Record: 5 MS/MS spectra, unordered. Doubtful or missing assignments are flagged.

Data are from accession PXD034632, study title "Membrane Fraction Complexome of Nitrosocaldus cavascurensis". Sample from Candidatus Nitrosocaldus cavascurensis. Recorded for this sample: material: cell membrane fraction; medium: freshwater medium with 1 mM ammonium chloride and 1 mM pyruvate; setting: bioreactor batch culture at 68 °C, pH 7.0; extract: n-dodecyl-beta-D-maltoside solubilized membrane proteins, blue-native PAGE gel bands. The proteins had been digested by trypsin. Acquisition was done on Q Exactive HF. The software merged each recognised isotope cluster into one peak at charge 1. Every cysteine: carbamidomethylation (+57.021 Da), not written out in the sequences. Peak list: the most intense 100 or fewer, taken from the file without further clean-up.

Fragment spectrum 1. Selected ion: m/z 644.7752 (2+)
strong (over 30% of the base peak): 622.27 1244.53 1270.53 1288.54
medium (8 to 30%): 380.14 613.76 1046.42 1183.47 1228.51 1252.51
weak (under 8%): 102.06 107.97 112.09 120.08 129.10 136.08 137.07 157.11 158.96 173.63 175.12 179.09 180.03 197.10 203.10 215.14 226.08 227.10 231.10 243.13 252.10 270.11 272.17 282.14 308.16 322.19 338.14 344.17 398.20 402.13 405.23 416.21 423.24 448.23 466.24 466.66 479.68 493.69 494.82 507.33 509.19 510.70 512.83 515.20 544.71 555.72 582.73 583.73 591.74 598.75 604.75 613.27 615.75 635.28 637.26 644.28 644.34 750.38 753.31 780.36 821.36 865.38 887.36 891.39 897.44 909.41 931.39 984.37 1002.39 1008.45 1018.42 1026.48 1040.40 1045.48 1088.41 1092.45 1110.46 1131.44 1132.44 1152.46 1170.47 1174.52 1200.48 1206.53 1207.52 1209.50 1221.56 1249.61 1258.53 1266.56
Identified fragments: none
Suggested sequence: no reliable match

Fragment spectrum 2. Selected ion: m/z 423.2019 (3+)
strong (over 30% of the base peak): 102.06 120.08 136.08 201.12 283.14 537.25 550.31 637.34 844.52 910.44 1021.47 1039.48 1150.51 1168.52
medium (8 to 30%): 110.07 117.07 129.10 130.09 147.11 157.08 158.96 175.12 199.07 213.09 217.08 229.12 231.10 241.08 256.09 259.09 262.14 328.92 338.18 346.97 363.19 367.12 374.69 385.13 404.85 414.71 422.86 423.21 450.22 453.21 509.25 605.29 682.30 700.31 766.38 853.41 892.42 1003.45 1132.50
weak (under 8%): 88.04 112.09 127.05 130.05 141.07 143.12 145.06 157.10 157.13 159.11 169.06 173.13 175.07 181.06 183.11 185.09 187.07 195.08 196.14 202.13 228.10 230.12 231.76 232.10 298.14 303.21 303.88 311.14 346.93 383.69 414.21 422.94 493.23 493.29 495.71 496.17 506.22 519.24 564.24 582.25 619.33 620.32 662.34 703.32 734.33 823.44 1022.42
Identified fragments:
imm(E) 102.06
imm(R-NH3) 112.09
internal GS-CO 117.07
internal GS-H2O 127.05
y1-H2O 129.10
y1-NH3 130.09
internal GS 145.06
y1 147.11
internal EG-H2O 169.06
internal EG 187.07
internal SE-H2O 199.07
a2 201.12
a2 13C 202.13
internal SE 217.08
b2 229.12
b2 13C 230.12
internal EE-CO 231.10
internal EE-CO 13C 232.10
internal EE-H2O 241.08
internal EE 259.09
y2 303.21
y6-H2O^2 374.69
y6^2 383.69
y3 493.29
y4 550.31
y5-H2O 619.33
y5-NH3 620.32
y5 637.34
y6 766.38
y7 853.41
y8-H2O 892.42
y8 910.44
y9-H2O 1021.47
y9 1039.48
y10-H2O 1150.51
y10 1168.52
Suggested sequence: VEEGSESGW[+3.9949]RK - fairly confident
Chemical formula: C52H82N16O21
Theoretical neutral mass: 1266.5840 Da
Precursor error: -0.1 ppm
Bond coverage: 10 of 10
Organism: Candidatus Nitrosocaldus
Order not shown by the fragments: none

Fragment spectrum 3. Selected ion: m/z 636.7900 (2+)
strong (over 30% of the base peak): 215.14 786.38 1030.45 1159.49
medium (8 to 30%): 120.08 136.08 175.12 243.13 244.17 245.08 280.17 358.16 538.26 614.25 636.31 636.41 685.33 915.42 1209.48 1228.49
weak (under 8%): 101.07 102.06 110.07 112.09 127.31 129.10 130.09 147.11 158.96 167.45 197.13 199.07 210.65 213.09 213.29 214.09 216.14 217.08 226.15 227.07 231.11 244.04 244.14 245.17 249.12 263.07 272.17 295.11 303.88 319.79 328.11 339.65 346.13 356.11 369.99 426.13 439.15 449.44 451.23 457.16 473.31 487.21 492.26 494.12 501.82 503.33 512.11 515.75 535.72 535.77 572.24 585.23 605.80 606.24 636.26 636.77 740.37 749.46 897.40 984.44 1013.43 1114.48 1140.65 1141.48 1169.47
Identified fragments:
imm(E) 102.06
imm(R-NH3) 112.09
imm(F) 120.08
y1 175.12
internal ST[+27.9949]-H2O 199.07
a2 215.14
a2 13C 216.14
internal ST[+27.9949] 217.08
internal ED-H2O 227.07
internal TF-H2O 231.11
b2 243.13
b2 13C 244.14
internal ED 245.08
internal TF 249.12
internal DET-H2O 328.11
internal DET 346.13
b3 358.16
y3 451.23
b4 487.21
y4 538.26
y5 685.33
y6 786.38
y7-H2O 897.40
y7 915.42
y8-NH3 1013.43
y8 1030.45
y9-H2O 1141.48
y9 1159.49
Suggested sequence: IEDETFST[+27.9949]FR - fairly confident / IEDETFS[+27.9949]TFR - doubtful
The site of the modification is ambiguous.
Chemical formula: C56H81N13O21
Theoretical neutral mass: 1271.5670 Da
Precursor error: -1.2 ppm
Bond coverage: 8 of 9
Organism: Candidatus Nitrosocaldus
Order not shown by the fragments: T8-F9

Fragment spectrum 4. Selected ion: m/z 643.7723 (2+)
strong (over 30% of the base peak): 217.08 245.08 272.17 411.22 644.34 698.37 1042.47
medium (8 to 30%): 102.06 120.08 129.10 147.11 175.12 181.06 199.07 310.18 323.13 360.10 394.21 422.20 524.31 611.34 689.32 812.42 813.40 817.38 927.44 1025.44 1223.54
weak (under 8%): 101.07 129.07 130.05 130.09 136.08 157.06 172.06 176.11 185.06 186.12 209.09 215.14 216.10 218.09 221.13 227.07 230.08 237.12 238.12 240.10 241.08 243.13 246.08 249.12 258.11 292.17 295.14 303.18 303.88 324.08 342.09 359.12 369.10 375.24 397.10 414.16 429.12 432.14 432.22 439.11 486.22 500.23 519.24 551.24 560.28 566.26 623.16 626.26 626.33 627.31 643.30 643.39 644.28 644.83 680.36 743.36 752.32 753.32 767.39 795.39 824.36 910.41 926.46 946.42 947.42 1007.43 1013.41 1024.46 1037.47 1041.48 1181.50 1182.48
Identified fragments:
imm(E) 102.06
y1-H2O 129.10
y1-NH3 130.09
imm(Y) 136.08
y1 147.11
internal LT 215.14
a2 217.08
a2 13C 218.09
b2-H2O 227.07
internal DN 230.08
b2 245.08
b2 13C 246.08
y2-H2O 292.17
y2 310.18
b3-H2O 342.09
internal EDN 359.12
b3 360.10
y3 411.22
internal DNN[+0.9840]S 432.14
y4 524.31
y5 611.34
y6-H2O 680.36
y6 698.37
y7-H2O 795.39
y7 813.40
y8-NH3 910.41
y8 927.44
y9-H2O 1024.46
y9-NH3 1025.44
y9 1042.47
Suggested sequence: DEDNN[+0.9840]SSLTYK - confident
Chemical formula: C52H79N13O25
Theoretical neutral mass: 1285.5310 Da
Precursor error: -0.7 ppm
Bond coverage: 9 of 10
Organism: Candidatus Nitrosocaldus
Order not shown by the fragments: D1-E2

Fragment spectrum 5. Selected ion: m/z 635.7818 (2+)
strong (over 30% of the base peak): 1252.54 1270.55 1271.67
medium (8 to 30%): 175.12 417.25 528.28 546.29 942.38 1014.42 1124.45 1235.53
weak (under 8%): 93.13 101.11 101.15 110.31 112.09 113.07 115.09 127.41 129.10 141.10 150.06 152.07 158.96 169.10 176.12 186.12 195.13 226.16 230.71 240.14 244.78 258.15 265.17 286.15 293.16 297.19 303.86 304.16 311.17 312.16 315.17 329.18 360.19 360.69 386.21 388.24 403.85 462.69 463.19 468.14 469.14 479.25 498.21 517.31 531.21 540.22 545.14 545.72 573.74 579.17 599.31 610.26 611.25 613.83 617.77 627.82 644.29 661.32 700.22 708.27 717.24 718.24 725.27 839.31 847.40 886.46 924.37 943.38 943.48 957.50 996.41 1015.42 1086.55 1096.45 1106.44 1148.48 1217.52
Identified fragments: none
Suggested sequence: not identified